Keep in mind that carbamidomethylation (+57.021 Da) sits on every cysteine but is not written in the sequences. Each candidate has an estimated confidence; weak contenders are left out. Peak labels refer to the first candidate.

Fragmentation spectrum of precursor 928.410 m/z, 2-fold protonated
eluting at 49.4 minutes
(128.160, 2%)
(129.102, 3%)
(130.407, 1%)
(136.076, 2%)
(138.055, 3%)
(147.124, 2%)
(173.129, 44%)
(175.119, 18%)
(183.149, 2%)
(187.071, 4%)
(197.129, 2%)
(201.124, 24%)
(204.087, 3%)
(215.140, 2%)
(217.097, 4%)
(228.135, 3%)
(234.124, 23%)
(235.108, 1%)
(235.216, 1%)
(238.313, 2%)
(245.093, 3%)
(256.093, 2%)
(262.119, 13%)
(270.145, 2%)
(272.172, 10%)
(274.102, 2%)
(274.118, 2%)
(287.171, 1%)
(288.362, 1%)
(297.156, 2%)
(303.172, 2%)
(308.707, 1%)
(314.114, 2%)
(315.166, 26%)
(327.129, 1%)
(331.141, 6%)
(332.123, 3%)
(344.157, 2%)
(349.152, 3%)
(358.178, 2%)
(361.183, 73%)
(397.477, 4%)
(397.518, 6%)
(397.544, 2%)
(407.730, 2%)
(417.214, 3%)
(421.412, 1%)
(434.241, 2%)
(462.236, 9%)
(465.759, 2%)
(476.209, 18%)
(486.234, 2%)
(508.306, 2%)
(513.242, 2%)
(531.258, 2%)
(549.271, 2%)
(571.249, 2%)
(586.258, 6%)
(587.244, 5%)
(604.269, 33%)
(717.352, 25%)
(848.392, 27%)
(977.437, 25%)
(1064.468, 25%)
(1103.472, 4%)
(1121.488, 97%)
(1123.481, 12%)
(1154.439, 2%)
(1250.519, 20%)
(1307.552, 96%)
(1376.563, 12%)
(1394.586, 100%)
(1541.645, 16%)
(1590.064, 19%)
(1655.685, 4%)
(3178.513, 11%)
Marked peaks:
* 173.129 = a2
* 175.119 = y1
* 187.071 = GE internal
* 201.124 = b2
* 217.097 = FS-H2O internal
* 228.135 = LN internal
* 234.124 = NF-CO internal
* 235.108 = FS internal
* 256.093 = SGE-H2O internal
* 262.119 = NF internal
* 274.102 = SGE internal
* 287.171 = a3
* 297.156 = b3-H2O
* 315.166 = b3
* 331.141 = NFS-H2O internal
* 344.157 = y3-NH3
* 349.152 = NFS internal
* 361.183 = y3
* 434.241 = a4
* 462.236 = b4
* 476.209 = y4
* 531.258 = b5-H2O
* 549.271 = b5
* 586.258 = y5-H2O
* 587.244 = y5-NH3
* 604.269 = y5
* 717.352 = y6
* 848.392 = y7
* 977.437 = y8
* 1064.468 = y9
* 1103.472 = y10-H2O
* 1121.488 = y10
* 1307.552 = y12
* 1376.563 = y13-H2O
* 1394.586 = y13
* 1541.645 = y14
* 1655.685 = y15
Candidate: SLNFSGEGSEMIQDGER (firm)
Modified residues: none; Share of listed intensity explained: 84%; Species: Schistosoma mansoni

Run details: The origin of the sample is Schistosoma mansoni. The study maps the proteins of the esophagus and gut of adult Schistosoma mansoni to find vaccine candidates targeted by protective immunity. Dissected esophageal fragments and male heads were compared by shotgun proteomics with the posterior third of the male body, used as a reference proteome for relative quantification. Experimental condition: material: esophageal fragment; time: adult, 45 days after mouse infection. Cleaved with trypsin.